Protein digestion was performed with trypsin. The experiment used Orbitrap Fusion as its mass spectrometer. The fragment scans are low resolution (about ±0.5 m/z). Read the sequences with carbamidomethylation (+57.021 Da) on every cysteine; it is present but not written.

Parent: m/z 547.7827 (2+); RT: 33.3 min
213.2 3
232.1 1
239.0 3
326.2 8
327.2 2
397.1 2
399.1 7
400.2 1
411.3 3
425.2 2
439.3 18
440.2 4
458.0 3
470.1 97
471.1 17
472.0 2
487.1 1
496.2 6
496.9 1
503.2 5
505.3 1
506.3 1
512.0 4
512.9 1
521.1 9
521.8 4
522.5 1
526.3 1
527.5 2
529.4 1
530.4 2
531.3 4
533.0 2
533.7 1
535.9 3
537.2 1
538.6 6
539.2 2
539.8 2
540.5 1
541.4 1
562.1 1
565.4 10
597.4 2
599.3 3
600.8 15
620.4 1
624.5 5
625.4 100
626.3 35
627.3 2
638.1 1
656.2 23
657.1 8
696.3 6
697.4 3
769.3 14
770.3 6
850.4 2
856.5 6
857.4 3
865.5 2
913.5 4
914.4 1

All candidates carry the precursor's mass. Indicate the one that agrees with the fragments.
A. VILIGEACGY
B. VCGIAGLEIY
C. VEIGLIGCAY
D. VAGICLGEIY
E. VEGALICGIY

A
The counts of b and y ions that match are 14 for A, 2 for B, 6 for C, 1 for D and 4 for E.

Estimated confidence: near certain
Identified fragments:
ion	m/z
y2 +GY	239.0
y3 +C	399.1
y4 +A	470.1
y5 +E	599.3
y6 +G	656.2
y7 +I	769.3
b2 +VI	213.2
b3 +L	326.2
b4 +I	439.3
b5 +G	496.2
b6 +E	625.4
b7 +A	696.3
b8 +C	856.5
b9 +G	913.5
a4	411.3
y3 iso1	400.2
b4 iso1	440.2
y4 iso1	471.1
b6 iso1	626.3
y6 iso1	657.1
b7 iso1	697.4
y7 iso1	770.3
b8 iso1	857.4
b9 iso1	914.4